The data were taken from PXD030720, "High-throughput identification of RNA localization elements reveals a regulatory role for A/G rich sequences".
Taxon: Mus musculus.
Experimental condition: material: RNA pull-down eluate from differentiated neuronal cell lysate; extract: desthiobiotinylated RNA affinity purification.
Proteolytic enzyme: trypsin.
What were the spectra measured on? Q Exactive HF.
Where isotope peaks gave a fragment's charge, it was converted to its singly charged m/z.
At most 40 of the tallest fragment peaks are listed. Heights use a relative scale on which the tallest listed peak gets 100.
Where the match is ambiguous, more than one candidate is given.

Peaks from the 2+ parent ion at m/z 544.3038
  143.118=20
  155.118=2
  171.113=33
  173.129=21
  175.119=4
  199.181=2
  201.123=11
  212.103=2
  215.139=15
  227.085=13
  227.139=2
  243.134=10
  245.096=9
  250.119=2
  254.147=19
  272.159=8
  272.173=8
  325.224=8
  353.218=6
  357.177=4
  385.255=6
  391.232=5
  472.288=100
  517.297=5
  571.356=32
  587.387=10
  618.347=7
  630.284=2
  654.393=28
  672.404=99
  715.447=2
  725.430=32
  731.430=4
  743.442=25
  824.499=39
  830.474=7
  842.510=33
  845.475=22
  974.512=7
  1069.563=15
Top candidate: LENLTLQEK
ID confidence: 0.90
Protein: Hyaluronan mediated motility receptor (Hmmr, Q00547)
Observed mass: 1086.593 Da
Order taken from the database: L6-K9
Assignments: 845.475: y7; 215.139: a2; 243.134: b2; 618.347: y5; 974.512: y8; 517.297: y4; 731.430: y6; 357.177: b3